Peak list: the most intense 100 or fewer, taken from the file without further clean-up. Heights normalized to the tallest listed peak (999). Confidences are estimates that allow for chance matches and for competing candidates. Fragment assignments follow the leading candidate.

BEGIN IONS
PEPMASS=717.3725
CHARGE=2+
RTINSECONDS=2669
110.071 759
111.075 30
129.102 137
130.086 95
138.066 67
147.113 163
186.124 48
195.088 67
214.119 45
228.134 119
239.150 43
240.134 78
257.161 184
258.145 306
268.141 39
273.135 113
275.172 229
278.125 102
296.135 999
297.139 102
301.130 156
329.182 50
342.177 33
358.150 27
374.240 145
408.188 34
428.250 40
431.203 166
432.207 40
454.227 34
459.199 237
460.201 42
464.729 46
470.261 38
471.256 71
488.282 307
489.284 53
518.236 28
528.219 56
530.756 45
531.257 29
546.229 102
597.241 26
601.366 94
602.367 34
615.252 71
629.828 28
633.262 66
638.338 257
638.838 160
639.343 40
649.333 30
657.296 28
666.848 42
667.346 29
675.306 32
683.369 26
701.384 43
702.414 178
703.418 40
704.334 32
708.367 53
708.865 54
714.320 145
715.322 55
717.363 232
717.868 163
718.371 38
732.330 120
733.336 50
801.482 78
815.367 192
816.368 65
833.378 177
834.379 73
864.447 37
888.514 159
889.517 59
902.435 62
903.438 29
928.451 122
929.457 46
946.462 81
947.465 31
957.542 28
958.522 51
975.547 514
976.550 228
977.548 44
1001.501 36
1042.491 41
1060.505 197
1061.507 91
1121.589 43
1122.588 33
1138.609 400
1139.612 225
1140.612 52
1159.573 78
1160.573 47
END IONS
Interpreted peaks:
110.071 immonium H
111.075 immonium H isotope
129.102 y1-H2O
130.086 y1-NH3
147.113 y1
186.124 int NV-CO
195.088 int GH
214.119 int NV
228.134 int IN
257.161 y2-H2O
258.145 y2-NH3
268.141 a3
273.135 int HY-CO
275.172 y2
278.125 b3-H2O
296.135 b3
297.139 b3 isotope
301.130 int HY
329.182 int TIN
342.177 int NVQ
358.150 int GHY
374.240 y3
408.188 b8-H2O^2+
428.250 int VTIN
431.203 a4
432.207 a4 isotope
459.199 b4
460.201 b4 isotope
464.729 b9-H2O^2+
471.256 y4-NH3
488.282 y4
489.284 y4 isotope
518.236 a5
528.219 b5-H2O
530.756 b10^2+
531.257 b10^2+ isotope
546.229 b5
601.366 y5
602.367 y5 isotope
615.252 b6-H2O
629.828 y11-NH3^2+
633.262 b6
638.338 y11^2+
638.838 y11^2+ isotope
639.343 y11^2+ 2nd isotope
666.848 y12^2+
667.346 y12^2+ isotope
702.414 y6
703.418 y6 isotope
704.334 a7
708.367 p-H2O^2+
708.865 p-NH3^2+
714.320 b7-H2O
715.322 b7-H2O isotope
732.330 b7
733.336 b7 isotope
801.482 y7
815.367 b8-H2O
816.368 b8-H2O isotope
833.378 b8
834.379 b8 isotope
888.514 y8
889.517 y8 isotope
928.451 b9-H2O
929.457 b9-H2O isotope
946.462 b9
947.465 b9 isotope
957.542 y9-H2O
958.522 y9-NH3
975.547 y9
976.550 y9 isotope
977.548 y9 2nd isotope
1042.491 b10-H2O
1060.505 b10
1061.507 b10 isotope
1121.589 y10-NH3
1122.588 y10-NH3 isotope
1138.609 y10
1139.612 y10 isotope
1140.612 y10 2nd isotope
1159.573 b11
1160.573 b11 isotope
Sequence: TGHYSSVTINVQK, 99%
Mods: none; Chemical formula: C62H100N18O21; Monoisotopic mass: 1432.7310 Da; Error: -0.4 ppm; Share of listed intensity explained: 91%; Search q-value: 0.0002; Precursor neutral mass: 1432.730 Da

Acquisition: Proteins were cut into peptides with trypsin. Data were collected with HCD fragmentation on Orbitrap Exploris 480.